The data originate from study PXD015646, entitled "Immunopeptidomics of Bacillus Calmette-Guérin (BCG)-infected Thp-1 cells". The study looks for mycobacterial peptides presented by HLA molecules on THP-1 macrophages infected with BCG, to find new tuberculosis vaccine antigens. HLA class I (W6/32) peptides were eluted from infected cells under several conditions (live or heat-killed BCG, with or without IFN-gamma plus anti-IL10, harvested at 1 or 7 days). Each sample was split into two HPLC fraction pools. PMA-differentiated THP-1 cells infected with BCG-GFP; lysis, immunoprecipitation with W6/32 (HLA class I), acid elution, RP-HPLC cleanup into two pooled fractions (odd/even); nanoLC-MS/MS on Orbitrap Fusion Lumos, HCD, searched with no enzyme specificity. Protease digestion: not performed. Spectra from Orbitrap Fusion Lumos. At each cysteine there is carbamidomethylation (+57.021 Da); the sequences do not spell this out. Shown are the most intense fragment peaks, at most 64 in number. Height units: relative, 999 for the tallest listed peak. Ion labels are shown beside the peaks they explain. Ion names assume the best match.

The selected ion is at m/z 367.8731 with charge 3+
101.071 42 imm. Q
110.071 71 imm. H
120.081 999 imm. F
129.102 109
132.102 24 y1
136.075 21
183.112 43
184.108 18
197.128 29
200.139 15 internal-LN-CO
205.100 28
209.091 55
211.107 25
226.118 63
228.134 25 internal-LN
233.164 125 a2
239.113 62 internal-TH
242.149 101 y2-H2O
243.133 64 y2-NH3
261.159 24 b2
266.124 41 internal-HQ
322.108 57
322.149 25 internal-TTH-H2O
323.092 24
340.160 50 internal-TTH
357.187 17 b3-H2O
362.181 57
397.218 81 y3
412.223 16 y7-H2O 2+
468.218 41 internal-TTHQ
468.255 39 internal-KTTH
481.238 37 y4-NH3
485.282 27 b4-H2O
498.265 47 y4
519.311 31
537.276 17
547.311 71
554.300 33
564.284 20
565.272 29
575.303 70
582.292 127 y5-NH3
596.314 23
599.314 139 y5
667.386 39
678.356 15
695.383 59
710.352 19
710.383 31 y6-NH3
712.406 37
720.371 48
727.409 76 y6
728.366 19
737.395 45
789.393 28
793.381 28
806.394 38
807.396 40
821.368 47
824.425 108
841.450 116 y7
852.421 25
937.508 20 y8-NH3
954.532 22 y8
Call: FLNKTTHQL
Match confidence: secure
Other possibilities: nothing close
Modifications: none
Theoretical neutral mass: 1100.5978 Da
Error: -0.3 ppm
Share of listed intensity explained: 64%
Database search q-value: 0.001
Source protein: Trafficking protein particle complex subunit 11 (TRAPPC11, Q7Z392)